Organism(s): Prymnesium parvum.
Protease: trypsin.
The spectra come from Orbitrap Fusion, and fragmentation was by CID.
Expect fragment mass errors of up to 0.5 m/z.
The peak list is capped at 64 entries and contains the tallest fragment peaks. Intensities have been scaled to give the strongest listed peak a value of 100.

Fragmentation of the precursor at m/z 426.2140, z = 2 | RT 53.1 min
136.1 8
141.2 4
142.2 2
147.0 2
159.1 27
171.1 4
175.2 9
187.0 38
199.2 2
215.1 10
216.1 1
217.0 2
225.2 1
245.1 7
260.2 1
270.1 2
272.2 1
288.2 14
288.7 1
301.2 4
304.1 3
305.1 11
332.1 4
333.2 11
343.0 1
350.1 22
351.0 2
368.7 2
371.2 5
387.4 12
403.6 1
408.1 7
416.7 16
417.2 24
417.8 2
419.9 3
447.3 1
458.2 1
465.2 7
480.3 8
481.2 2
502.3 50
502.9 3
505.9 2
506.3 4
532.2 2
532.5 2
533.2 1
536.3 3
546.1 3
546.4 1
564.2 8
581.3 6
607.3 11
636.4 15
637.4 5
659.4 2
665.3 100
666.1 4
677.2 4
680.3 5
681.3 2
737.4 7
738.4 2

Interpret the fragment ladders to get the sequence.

Neutral precursor mass: 850.413 Da, from m/z 426.2140 at charge 2+.

y fragments, read from the C-terminus, starting with one water and one proton (19.018):
y1 175.2: +156.2 = R
y2 288.2: +113.0 = L/I
y3 387.4: +99.2 = V
y4 502.3: +114.9 = D
y5 665.3: +163.0 = Y
From the last y ion to the whole peptide (MH+): 186.1 = maybe W, or A + D, or E + G, or S + V; order not shown

b ladder, read from the N-terminal end, beginning with a proton (1.007):
b? 187.0: +186.0 = maybe W, or A + D, or E + G, or S + V; order not shown
b? 350.1: +163.1 = Y
b? 465.2: +115.1 = D
b? 564.2: +99.0 = V
b? 677.2: +113.0 = L/I
Last b ion to MH+ minus water: 156.2 = R

These singly charged ions give only part of the sequence: <186.0>YDVLR. L stands for leucine or isoleucine, which have the same mass.

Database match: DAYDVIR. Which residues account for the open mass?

186.0 = DA (calculated 186.064)
The whole peptide comes to 850.418 Da, against 850.413 measured.

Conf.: 0.99
Identified fragments: 175.2 y1+, 288.2 y2+, 387.4 y3+, 502.3 y4+, 665.3 y5+, 333.2 y5++, 187.0 b2+, 350.1 b3+, 465.2 b4+, 564.2 b5+, 677.2 b6+, 332.1 b3-H2O+, 159.1 a2+, 536.3 a5+, 417.2 precursor-H2O++, 136.1 immonium Y, 351.0 b3+ M+1